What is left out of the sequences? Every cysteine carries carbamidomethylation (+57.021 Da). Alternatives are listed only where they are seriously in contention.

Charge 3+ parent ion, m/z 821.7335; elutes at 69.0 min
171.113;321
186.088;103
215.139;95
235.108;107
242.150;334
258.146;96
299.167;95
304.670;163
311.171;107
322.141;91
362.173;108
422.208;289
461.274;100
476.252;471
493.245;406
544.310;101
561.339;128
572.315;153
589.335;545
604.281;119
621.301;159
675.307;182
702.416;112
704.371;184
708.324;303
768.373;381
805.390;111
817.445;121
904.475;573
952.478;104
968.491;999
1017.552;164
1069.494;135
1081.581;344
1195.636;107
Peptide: AVTGYTDPYTGQQISLFQAM[Oxidation]QK
Confidence: 0.90
Modifications: oxidation on M20 | Elemental formula: C109H167N27O36S | Theoretical neutral mass: 2462.1788 Da | Precursor error: -0.0 ppm | Matched intensity: 66% | Backbone bonds with an ion: 9 of 21 | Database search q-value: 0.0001 | From protein: Epiplakin (EPPK1, P58107) | Protein's organism: Homo sapiens | Precursor neutral mass: 2462.179 Da | Residues the ladder does not order: A1-V2, T3-D7, P8-T10, G11-Q13, S15-L16, M20-K22
Fragment annotation:
ion	m/z
b2	171.113
internal GQ	186.088
internal QI	242.150
y2-17	258.146
b4-18	311.171
internal TGY	322.141
internal PYT	362.173
y3	422.208
internal ISLF	461.274
internal SLFQ	476.252
y4	493.245
y5-17	604.281
y5	621.301
internal PYTGQQ	675.307
y6-64	704.371
b7	708.324
y6	768.373
y8	968.491
b10	1069.494
y9	1081.581

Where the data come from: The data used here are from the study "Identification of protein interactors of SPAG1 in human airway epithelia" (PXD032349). Species: Homo sapiens. Enzymatic digestion was performed using trypsin. Fragmentation by HCD; spectra measured on Q Exactive HF.